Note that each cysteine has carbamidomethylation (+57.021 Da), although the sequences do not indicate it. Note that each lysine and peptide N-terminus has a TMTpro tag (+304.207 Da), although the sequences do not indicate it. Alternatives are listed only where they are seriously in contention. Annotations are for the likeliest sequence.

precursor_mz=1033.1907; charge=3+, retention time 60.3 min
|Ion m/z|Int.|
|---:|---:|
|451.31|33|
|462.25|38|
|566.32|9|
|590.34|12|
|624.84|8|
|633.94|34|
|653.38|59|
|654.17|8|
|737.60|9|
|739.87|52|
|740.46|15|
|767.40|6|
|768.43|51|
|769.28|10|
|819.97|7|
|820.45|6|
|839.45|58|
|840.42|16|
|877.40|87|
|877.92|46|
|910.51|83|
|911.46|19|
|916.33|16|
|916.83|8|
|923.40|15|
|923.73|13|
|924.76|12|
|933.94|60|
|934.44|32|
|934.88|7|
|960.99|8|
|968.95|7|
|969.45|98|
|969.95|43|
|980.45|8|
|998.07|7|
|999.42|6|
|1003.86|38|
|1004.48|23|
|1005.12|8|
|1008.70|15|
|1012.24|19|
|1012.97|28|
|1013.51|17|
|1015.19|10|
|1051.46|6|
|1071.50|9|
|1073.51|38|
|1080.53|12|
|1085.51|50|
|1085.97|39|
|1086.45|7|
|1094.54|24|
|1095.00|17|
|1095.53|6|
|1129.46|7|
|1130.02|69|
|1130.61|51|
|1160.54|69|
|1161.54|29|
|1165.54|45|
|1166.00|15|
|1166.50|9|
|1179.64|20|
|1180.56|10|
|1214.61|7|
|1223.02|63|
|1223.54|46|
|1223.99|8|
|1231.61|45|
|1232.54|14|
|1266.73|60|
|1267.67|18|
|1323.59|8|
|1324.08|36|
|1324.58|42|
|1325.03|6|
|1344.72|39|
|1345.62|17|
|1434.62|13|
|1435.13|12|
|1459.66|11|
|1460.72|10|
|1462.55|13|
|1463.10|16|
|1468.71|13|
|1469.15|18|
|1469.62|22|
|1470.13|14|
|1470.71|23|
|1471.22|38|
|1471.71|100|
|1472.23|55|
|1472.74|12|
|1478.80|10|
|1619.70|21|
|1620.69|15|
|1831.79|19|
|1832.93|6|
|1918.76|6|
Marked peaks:
- y1, 451.31
- y2, 566.32
- y3, 653.38
- y4, 768.43
- y5, 839.45
- y6, 910.51
- y7, 1073.51
- y8, 1160.54
- y9, 1231.61
- y10, 1344.72
- y11, 1459.66
- y12, 1619.70
- y14, 1831.79
- y14 2+, 916.33
- y15, 1918.76
- b1, 737.60
- b3, 923.73
- b3 2+, 462.25
- b5, 1179.64
- b5 2+, 590.34
- b6 2+, 633.94
- b8, 1478.80
- b8 2+, 739.87
- b9 2+, 819.97
- b10 2+, 877.40
- b11 2+, 933.94
- b12 2+, 969.45
- b13 2+, 1012.97
- b14 2+, 1094.54
- b15 2+, 1130.02
- b16 2+, 1165.54
- b17 2+, 1223.02
- b19 2+, 1324.58
- y16-H2O 2+, 1015.19
- b14-H2O 2+, 1085.51
- b13-NH3 2+ or b13-H2O 2+, 1004.48
- b6 or b18 2+, 1266.73
- y4 M+1, 769.28
- y5 M+1, 840.42
- y6 M+1, 911.46
- y8 M+1, 1161.54
- b5 M+1, 1180.56
- y9 M+1, 1232.54
- y10 M+1, 1345.62
- y11 M+1, 1460.72
- y12 M+1, 1620.69
- y14 M+1, 1832.93
Candidate: KADQQSPDCDLASYAADSDK (99%)
Modifications: only the fixed ones
Molecular formula: C112[13C]21H212N28[15N]6O47S
Precursor mass error: +0.4 ppm
Species: Streptomyces formicae
Residues the ladder does not order: A2-D3, P7-D8

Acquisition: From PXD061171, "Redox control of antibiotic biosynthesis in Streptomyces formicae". Sample: Streptomyces formicae. Sample details: material: whole-cell biomass; medium: SFM agar; time: 5 days growth. The enzyme used for digestion was trypsin. MS instrument: Orbitrap Eclipse | fragmentation: CID. The fragment scans are low resolution (about ±0.5 m/z).